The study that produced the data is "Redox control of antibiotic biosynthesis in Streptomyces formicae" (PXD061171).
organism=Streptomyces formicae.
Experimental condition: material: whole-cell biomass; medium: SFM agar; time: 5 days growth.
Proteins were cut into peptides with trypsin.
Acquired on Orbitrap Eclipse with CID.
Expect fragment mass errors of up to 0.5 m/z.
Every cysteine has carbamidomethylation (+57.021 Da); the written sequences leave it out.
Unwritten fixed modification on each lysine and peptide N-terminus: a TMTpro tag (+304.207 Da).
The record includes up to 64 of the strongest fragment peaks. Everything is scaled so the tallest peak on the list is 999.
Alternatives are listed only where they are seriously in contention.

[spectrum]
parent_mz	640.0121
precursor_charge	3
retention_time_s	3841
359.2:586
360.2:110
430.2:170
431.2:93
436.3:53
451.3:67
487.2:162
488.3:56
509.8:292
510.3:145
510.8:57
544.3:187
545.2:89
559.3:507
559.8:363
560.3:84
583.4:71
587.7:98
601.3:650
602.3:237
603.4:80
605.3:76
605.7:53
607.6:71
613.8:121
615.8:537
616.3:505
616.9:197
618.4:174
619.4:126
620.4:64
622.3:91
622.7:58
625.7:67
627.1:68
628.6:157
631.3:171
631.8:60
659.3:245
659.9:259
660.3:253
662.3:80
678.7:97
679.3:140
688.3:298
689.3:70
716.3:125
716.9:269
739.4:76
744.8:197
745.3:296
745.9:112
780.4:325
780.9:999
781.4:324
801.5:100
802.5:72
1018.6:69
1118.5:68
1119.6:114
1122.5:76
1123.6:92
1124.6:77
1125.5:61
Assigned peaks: 780.9 (b14²⁺), 601.3 (y7), 359.2 (y3), 615.8 (b9²⁺), 559.3 (b8²⁺), 688.3 (y8), 745.3 (b13²⁺), 716.9 (b12²⁺), 659.3 (b10²⁺), 602.3 (y7 13C), 544.3 (y6), 430.2 (y4), 487.2 (y5), 360.2 (y3 13C), 801.5 (y9), 545.2 (y6 13C), 689.3 (y8 13C), 1018.6 (b7), 488.3 (y5 13C)
Candidates, best first:
  SPDVSVEVISGGGAPSR, 90%
Modified residues: only the fixed ones
Chemical formula: C75[13C]7H137N21[15N]2O29
Mass error: +0.9 ppm
Explained intensity: 48%
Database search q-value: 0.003
Organism: Streptomyces formicae
Stretches of unproven order: S1-E7, P15-R17